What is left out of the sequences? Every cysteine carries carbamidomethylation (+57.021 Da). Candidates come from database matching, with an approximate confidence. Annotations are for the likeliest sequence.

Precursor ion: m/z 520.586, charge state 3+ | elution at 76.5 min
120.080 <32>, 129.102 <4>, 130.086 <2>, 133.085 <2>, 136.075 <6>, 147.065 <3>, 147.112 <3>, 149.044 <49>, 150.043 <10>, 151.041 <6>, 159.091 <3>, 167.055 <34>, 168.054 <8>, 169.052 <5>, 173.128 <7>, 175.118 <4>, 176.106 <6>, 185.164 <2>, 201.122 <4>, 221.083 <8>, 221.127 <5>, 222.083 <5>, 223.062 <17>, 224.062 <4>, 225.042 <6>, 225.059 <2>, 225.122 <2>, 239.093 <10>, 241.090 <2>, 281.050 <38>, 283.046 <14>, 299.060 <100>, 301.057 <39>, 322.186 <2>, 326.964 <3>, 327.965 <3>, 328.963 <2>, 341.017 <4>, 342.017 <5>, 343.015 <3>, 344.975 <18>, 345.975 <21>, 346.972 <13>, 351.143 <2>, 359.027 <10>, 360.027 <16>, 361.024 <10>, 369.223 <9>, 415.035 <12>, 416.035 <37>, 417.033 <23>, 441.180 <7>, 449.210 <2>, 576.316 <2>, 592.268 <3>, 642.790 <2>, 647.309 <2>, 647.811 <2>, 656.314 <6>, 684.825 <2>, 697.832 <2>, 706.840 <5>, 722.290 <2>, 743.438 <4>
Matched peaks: no assignments
Putative peptide: unassigned
Observed mass: 1558.736 Da

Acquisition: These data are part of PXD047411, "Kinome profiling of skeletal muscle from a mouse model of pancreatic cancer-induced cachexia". The material is from Mus musculus. The proteins underwent trypsin digestion. The mass spectrometer used was Q Exactive HF, with HCD as the fragmentation method.